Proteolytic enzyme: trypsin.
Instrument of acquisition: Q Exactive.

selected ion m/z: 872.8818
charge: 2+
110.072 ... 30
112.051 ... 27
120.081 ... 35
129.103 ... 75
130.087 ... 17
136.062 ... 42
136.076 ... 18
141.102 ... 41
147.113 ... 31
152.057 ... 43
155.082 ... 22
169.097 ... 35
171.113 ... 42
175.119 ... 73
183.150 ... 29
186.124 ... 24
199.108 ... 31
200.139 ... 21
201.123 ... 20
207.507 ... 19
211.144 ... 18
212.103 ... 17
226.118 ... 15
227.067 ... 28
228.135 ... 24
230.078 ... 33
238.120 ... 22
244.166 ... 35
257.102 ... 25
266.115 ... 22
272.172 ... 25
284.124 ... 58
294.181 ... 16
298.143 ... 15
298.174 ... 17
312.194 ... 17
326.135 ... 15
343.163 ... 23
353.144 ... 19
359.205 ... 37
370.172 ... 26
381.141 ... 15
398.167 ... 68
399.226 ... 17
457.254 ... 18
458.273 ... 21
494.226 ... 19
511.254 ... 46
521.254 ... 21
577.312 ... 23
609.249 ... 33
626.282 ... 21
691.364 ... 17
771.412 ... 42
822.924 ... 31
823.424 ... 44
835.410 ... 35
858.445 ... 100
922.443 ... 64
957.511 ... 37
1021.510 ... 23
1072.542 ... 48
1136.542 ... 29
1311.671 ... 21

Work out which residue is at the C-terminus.
Arginine, written R.

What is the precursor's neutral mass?
1743.749 Da, from (m/z − 1.00728) × 2.

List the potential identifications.
S[Phospho]VDNLDVSGSGLAM[Oxidation]QR
P(correct): 0.99

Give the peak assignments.
858.445 = y(9)-CH4SO, 175.119 = y(1), 398.167 = b(4)-H3PO4, 922.443 = y(9), 284.124 = b(3)-H3PO4, 1072.542 = y(11)-CH4SO, 511.254 = y(10)++, 771.412 = y(8)-CH4SO, 957.511 = y(10)-CH4SO, 835.410 = y(8), 169.097 = b(2)-H3PO4, 1136.542 = y(11), 343.163 = int DNL, 1021.510 = y(10), 626.282 = b(6)-H3PO4, 521.254 = y(4), 457.254 = y(4)-CH4SO, 691.364 = y(6)

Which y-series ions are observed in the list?
y1, y4, y6, y8, y9, y10 and y11.

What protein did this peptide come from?
Copper-fist domain-containing protein (NCU04830, Q7S6K5), residues 182 to 197.

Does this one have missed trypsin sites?
No, none.

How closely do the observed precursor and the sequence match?
The calculated m/z is 872.8822, so the error is -0.5 ppm.